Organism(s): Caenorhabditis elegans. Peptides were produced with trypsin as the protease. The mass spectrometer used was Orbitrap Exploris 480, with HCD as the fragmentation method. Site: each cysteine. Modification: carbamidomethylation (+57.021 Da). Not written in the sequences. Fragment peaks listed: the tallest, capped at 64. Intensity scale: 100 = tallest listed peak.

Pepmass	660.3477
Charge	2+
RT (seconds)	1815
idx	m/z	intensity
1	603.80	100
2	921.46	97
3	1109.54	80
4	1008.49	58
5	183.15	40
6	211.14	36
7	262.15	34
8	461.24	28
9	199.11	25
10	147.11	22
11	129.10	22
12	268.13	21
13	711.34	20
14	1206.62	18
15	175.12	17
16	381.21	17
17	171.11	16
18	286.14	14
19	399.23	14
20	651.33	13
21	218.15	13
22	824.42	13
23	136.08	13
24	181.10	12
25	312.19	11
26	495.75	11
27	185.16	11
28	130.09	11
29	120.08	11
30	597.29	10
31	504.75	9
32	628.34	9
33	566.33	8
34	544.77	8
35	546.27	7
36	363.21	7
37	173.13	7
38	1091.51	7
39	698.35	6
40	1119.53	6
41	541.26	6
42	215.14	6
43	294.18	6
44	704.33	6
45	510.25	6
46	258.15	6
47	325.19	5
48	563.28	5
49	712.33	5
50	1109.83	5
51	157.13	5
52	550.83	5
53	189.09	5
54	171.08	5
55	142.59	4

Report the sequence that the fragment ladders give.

Charge 2+ and m/z 660.3477 put the neutral mass of the precursor at 1318.681 Da.

Beginning at water plus a proton (19.018), read the y ions from the C-terminus:
y1 147.11: +128.09 = K
y2 218.15: +71.04 = A
y3 381.21: +163.06 = Y
y4 510.25: +129.04 = E
y5 597.29: +87.04 = S
y6 711.34: +114.05 = N
y7 824.42: +113.08 = L/I
y8 921.46: +97.04 = P
y9 1008.49: +87.03 = S
y10 1109.54: +101.05 = T
Step from the last y ion to MH+: 210.15 = a gap that fits L/I + P (order open)

b series, read from the N-terminus, beginning at a proton (1.007):
b2 211.14: +210.13 = a gap that fits L/I + P (order open)
b3 312.19: +101.05 = T
b4 399.23: +87.04 = S

The steps fix (210.13 Da)TSPLNSEYAK, where a mass stands for residues that they leave open. Mass does not tell L from I, so L stands for either.

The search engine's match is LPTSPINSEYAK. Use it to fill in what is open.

- LP: calculated 210.137, observed 210.13
Whole peptide: calculated 1318.677 Da, measured 1318.681.

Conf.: 99%
Annotated peaks: y1 (147.11), y2 (218.15), y3 (381.21), y4 (510.25), y5 (597.29), y6 (711.34), y7 (824.42), y8 (921.46), y8(2+) (461.24), y9 (1008.49), y9(2+) (504.75), y10 (1109.54), y11 (1206.62), y11(2+) (603.80), b2 (211.14), b3 (312.19), b4 (399.23), y1-H2O (129.10), y1-NH3 (130.09), y3-H2O (363.21), y9-H2O(2+) (495.75), y10-H2O(2+) (546.27), b3-H2O (294.18), a2 (183.15), precursor-H2O(2+) (651.33), int PT-CO (171.11), int PT-H2O (181.10), int PT (199.11), int PTS-H2O (268.13), int PTS (286.14), int PIN (325.19), int PINSE (541.26), int PINSEY (704.33), immonium Y (136.08)